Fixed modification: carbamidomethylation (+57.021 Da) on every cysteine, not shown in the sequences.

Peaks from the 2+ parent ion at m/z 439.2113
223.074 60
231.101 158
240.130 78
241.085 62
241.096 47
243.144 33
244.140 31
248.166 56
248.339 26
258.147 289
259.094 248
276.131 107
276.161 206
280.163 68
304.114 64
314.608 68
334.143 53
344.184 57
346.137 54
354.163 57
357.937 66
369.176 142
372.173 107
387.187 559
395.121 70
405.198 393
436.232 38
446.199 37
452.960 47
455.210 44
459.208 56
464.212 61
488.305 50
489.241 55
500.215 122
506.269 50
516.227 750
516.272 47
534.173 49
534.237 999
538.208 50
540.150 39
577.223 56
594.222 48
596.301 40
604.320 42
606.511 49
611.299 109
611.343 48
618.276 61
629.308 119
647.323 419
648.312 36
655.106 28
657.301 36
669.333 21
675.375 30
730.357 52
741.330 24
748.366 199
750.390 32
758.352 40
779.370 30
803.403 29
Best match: ETLEEEK (strong, 90%)
PTMs: none
Formula: C36H60N8O17
Calculated monoisotopic mass: 876.4076 Da
Matched intensity: 62%
Backbone bonds with an ion: 4 of 6
Protein match: Protein YciF (yciF, P21362)
Location: 138-144
Organism: Escherichia coli
Peak labels:
223.074 60 n/a
231.101 158 b2+
240.130 78 n/a
241.085 62 n/a
241.096 47 n/a
243.144 33 n/a
244.140 31 n/a
248.166 56 n/a
248.339 26 n/a
258.147 289 y2-H2O+
259.094 248 internal EE
276.131 107 n/a
276.161 206 n/a
280.163 68 n/a
304.114 64 n/a
314.608 68 n/a
334.143 53 n/a
344.184 57 b3+
346.137 54 n/a
354.163 57 internal LEE-H2O
357.937 66 n/a
369.176 142 n/a
372.173 107 internal LEE
387.187 559 y3-H2O+
395.121 70 n/a
405.198 393 y3+
436.232 38 n/a
446.199 37 n/a
452.960 47 n/a
455.210 44 b4-H2O+
459.208 56 n/a
464.212 61 n/a
488.305 50 n/a
489.241 55 n/a
500.215 122 n/a
506.269 50 n/a
516.227 750 y4-H2O+
516.272 47 n/a
534.173 49 n/a
534.237 999 y4+
538.208 50 n/a
540.150 39 n/a
577.223 56 n/a
594.222 48 n/a
596.301 40 n/a
604.320 42 n/a
606.511 49 n/a
611.299 109 n/a
611.343 48 n/a
618.276 61 n/a
629.308 119 y5-H2O+
647.323 419 y5+
648.312 36 n/a
655.106 28 n/a
657.301 36 n/a
669.333 21 n/a
675.375 30 n/a
730.357 52 y6-H2O+
741.330 24 n/a
748.366 199 y6+
750.390 32 n/a
758.352 40 n/a
779.370 30 n/a
803.403 29 n/a

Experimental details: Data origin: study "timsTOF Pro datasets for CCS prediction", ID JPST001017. Sample source (organism): Escherichia coli. Sample conditions: run type: fraction series; extract: tryptic digest, SCX StageTip fractionation; fraction: SCX fraction 2. The sample was digested using trypsin. Measurements were performed with timsTOF Pro as the instrument.